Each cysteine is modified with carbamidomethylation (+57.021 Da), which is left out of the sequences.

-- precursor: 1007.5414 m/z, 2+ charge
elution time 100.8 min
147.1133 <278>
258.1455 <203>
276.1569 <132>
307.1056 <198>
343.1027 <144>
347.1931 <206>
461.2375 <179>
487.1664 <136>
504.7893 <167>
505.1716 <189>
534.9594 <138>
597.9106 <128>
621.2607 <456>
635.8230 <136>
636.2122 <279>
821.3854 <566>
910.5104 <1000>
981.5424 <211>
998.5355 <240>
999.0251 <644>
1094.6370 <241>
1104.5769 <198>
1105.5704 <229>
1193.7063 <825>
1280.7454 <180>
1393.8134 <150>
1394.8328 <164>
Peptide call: VRVNVLNDALVSICNAEK, very strong, 99%
Calculated monoisotopic mass: 2013.0677 Da | Precursor mass error: +0.3 ppm | Matched intensity: 72% | Bond coverage: 10 of 17 | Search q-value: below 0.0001 | Observed mass: 2013.068 Da | Residues the ladder does not order: V1-D8
Fragment assignments: {"b8": 910.5104, "b11": 1193.7063, "p-NH3^2+": 999.0251, "y7": 821.3854, "y1": 147.1133, "b10": 1094.6370, "p-H2O^2+": 998.5355, "y10 M+1": 1105.5704, "b9": 981.5424, "y3": 347.1931, "y2-H2O": 258.1455, "y10": 1104.5769, "b12": 1280.7454, "y4": 461.2375, "b13": 1393.8134, "y2": 276.1569}

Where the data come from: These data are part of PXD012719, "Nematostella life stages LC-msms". Material from Nematostella vectensis was analysed. The digest was prepared with trypsin. Data were collected with HCD fragmentation on Q Exactive.